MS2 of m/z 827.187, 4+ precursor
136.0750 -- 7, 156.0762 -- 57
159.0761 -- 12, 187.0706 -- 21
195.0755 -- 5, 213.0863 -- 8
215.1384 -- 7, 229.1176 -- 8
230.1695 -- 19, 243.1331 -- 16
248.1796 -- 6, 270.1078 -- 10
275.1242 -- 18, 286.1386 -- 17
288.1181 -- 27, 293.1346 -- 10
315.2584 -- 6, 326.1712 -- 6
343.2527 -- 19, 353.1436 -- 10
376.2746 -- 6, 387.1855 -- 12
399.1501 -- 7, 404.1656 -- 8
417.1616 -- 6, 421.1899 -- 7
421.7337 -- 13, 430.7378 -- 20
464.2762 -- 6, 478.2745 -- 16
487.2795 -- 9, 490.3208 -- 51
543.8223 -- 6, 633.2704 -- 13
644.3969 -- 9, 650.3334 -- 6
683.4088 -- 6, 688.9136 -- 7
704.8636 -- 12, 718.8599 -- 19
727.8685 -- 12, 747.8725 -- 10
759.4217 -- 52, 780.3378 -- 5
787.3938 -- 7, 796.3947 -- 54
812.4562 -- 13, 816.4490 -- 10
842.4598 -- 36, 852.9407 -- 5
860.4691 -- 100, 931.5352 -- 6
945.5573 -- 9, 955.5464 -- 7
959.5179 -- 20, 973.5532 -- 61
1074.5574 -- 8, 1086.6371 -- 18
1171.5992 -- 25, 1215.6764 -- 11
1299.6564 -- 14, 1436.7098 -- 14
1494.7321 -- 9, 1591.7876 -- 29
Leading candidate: [+229.1629]-IFPGDTILETGEVIPPMK[+229.1629]EFPDQHH
Assignment confidence: 0.99
Monoisotopic mass: 3304.7208 Da
Bonds covered: 16 of 24
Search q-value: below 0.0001
Protein match: NADH dehydrogenase [ubiquinone] 1 beta subcomplex subunit 6 (NDUFB6, O95139)
Fragment matches: y1 at 156.08 | y2 at 293.13 | y3 at 421.19 | y5 at 633.27 | y6 at 780.34 | y10 at 1494.73 | y10^2 at 747.87 | y11 at 1591.79 | y11^2 at 796.39 | y12^2 at 852.94 | b1 at 343.25 | b2 at 490.32 | b4 at 644.40 | b5 at 759.42 | b6 at 860.47 | b7 at 973.55 | b8 at 1086.64 | b9 at 1215.68 | y2-H2O at 275.12 | y3-NH3 at 404.17 | y11-H2O^2 at 787.39 | b6-H2O at 842.46 | b7-H2O at 955.55 | a1 at 315.26 | a7 at 945.56 | int(TG) at 159.08 | int(GE) at 187.07 | int(PD) at 213.09 | int(TI) at 215.14 | int(EV) at 229.12 | int(LE) at 243.13 | int(PGD) at 270.11 | int(GEV) at 286.14 | int(ETG) at 288.12 | int(GDTI) at 387.19 | int(ETGE) at 417.16 | int(PPMK[+229.1629]) at 683.41 | int(PPMK[+229.1629]E) at 812.46 | int(PPMK[+229.1629]EF) at 959.52 | intact tag at 230.17

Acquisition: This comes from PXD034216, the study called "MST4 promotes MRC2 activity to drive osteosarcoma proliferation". Taxon: Homo sapiens. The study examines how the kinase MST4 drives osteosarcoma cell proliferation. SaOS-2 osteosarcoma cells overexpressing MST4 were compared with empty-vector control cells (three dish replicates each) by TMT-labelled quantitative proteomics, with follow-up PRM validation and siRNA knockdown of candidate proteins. Sample conditions: strain: SaOS-2; material: osteosarcoma cells; tmt mix: MST4 overexpression and empty vector control, three replicates each. Enzymatic digestion was performed using trypsin. How were the spectra acquired? On Orbitrap Fusion, using HCD.